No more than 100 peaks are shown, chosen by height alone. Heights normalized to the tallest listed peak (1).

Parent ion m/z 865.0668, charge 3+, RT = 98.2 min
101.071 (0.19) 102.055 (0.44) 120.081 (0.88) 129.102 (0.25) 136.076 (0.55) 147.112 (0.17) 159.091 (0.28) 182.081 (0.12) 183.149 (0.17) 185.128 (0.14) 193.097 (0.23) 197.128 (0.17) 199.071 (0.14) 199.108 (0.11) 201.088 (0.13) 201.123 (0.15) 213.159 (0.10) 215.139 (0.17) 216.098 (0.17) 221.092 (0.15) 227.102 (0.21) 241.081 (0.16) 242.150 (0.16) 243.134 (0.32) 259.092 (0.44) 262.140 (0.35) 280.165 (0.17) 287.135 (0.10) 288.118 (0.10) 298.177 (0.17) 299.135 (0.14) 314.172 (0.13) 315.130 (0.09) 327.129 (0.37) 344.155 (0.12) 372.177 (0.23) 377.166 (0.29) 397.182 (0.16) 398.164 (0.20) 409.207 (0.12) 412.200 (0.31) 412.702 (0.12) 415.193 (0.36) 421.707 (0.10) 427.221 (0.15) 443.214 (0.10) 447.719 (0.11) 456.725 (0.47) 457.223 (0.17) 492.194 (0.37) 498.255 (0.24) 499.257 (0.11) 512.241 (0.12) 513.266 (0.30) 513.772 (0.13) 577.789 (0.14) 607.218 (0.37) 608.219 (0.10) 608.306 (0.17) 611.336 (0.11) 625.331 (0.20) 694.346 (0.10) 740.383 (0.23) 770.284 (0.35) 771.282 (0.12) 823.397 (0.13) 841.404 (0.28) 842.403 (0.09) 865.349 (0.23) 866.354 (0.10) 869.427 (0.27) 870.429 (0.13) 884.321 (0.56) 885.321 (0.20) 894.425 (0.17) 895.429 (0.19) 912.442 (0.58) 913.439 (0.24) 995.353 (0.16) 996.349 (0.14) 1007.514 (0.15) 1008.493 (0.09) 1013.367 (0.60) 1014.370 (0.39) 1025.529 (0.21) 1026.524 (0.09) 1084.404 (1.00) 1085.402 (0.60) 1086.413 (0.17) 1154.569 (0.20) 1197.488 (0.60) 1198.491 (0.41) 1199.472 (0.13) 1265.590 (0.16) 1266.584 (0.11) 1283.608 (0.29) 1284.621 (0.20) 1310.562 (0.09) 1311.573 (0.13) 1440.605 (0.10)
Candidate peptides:
1) QSGAAPISEAIEEIIAENYDDDDK - 99%
Cleavages seen: 20 of 23
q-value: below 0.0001
Protein's organism: Drosophila melanogaster
Annotation: 101.071 is a(1)+ | 102.055 is Imm-E | 129.102 is y(1)-H2O+ | 136.076 is Imm-Y | 147.112 is y(1)+ | 185.128 is AI internal | 199.071 is b(2)-NH3+ | 201.088 is EA internal | 201.123 is IS internal | 215.139 is IE-CO internal | 216.098 is b(2)+ | 241.081 is EE-H2O internal | 243.134 is IE internal | 259.092 is EE internal | 262.140 is y(2)+ | 280.165 is PIS-H2O internal | 287.135 is SGAA internal | 288.118 is SEA internal | 298.177 is PIS internal | 314.172 is EAI internal | 315.130 is AEN internal | 327.129 is b(4)-NH3+ | 344.155 is b(4)+ | 372.177 is IEE internal | 377.166 is y(3)+ | 397.182 is b(5)-H2O+ | 398.164 is b(5)-NH3+ | 415.193 is b(5)+ | 427.221 is PISE internal | 443.214 is EAIE internal | 492.194 is y(4)+ | 498.255 is PISEA internal | 499.257 is PISEA internal 13C | 512.241 is b(6)+ | 607.218 is y(5)+ | 608.219 is y(5)+ 13C | 608.306 is b(7)-NH3+ | 611.336 is PISEAI internal | 625.331 is b(7)+ | 694.346 is b(8)-H2O+ | 770.284 is y(6)+ | 771.282 is y(6)+ 13C | 823.397 is b(9)-H2O+ | 841.404 is b(9)+ | 842.403 is b(9)+ 13C | 884.321 is y(7)+ | 885.321 is y(7)+ 13C | 894.425 is b(10)-H2O+ | 895.429 is b(10)-H2O+ 13C | 912.442 is b(10)+ | 913.439 is b(10)+ 13C | 995.353 is y(8)-H2O+ | 996.349 is y(8)-H2O+ 13C | 1007.514 is b(11)-H2O+ | 1008.493 is b(11)-NH3+ | 1013.367 is y(8)+ | 1014.370 is y(8)+ 13C | 1025.529 is b(11)+ | 1026.524 is b(11)+ 13C | 1084.404 is y(9)+ | 1085.402 is y(9)+ 13C | 1086.413 is y(9)+ 13C2 | 1154.569 is b(12)+ | 1197.488 is y(10)+ | 1198.491 is y(10)+ 13C | 1265.590 is b(13)-H2O+ | 1266.584 is b(13)-H2O+ 13C | 1283.608 is b(13)+ | 1284.621 is b(13)+ 13C | 1310.562 is y(11)+ | 1311.573 is y(11)+ 13C

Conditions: organism=Drosophila melanogaster. The protease here was trypsin. Instrument: Q Exactive, HCD.